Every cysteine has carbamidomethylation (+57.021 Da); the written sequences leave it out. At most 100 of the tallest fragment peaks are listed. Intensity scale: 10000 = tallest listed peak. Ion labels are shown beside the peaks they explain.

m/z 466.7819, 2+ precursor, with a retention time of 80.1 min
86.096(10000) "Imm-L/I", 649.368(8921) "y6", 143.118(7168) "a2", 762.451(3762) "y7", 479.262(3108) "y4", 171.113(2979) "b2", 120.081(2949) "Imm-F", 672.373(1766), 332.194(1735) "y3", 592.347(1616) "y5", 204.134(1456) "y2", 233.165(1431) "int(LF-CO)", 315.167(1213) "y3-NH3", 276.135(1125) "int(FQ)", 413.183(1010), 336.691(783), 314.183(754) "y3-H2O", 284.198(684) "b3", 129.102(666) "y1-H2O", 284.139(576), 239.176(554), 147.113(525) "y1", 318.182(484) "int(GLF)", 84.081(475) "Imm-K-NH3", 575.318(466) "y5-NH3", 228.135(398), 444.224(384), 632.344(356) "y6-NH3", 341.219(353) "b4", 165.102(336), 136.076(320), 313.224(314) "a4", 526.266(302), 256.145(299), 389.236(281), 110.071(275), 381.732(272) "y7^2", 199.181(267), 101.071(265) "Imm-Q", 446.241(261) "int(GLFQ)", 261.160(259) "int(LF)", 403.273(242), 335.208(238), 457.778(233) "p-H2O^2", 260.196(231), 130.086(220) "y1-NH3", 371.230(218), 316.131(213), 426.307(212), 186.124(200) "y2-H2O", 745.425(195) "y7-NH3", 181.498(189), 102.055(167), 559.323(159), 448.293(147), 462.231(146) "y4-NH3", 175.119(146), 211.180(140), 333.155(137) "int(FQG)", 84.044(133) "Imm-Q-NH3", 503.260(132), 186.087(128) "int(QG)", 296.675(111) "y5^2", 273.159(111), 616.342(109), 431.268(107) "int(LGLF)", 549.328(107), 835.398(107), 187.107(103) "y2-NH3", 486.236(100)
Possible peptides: {"GLLGLFQGK": "firm"}
Formula: C44H73N11O11 | Monoisotopic mass: 931.5491 Da | Mass error: +0.2 ppm | Intensity explained: 84% | Organism: Toxoplasma gondii | Neutral mass: 931.549 Da | Order taken from the database: G1-L2

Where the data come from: The sample is from Toxoplasma gondii ME49. Recorded for this sample: strain: ME49; extract: in-gel tryptic digest. The protease used was trypsin. The measurements were made on Orbitrap Eclipse.